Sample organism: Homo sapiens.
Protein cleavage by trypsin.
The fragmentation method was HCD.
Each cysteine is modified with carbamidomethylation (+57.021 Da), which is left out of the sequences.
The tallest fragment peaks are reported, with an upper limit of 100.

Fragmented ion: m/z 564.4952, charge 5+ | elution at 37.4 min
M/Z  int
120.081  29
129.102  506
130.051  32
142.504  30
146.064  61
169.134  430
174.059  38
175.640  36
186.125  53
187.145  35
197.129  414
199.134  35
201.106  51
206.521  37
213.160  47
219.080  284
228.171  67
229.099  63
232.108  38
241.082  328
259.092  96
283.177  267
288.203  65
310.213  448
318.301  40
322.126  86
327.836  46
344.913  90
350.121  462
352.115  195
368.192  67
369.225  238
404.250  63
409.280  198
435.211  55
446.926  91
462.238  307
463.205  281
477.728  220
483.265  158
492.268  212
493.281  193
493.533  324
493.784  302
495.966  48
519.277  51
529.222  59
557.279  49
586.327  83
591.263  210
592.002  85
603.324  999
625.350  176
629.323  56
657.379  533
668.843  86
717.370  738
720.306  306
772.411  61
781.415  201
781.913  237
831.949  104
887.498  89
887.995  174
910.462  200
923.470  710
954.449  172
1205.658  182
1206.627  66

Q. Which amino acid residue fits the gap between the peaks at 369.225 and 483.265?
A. The residue matching the gap of 114.040 is asparagine (N), residue mass 114.043.

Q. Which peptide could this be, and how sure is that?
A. M(ox)AMLQEEPVIVKPMPGKPNTQNPPR
Probability: 0.95

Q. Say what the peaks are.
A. int PV-CO (169.134), int GK (186.125), int PV (197.129), int PM-CO (201.106), int VI (213.160), b2 (219.080), int VK (228.171), int PM (229.099), int EE-H2O (241.082), int EE (259.092), int PGK (283.177), int PVI (310.213), a3 (322.126), b3 (350.121), y3 (369.225), int PVIV (409.280), a4 (435.211), y8++ (462.238), b4 (463.205), y4 (483.265), b5 (591.263), y16+++ (592.002), y11++ (603.324), y18+++ (657.379), y12++ (668.843), y13++ (717.370), b6 (720.306), y14-H2O++ (772.411), y14++ (781.415), y14++ isotope (781.913), y16++ (887.498), y16++ isotope (887.995), y8 (923.470)

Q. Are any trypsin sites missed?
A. Zero missed sites.

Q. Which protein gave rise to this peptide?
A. Transport and Golgi organization protein 1 homolog (MIA3, Q5JRA6), residues 1633 to 1657.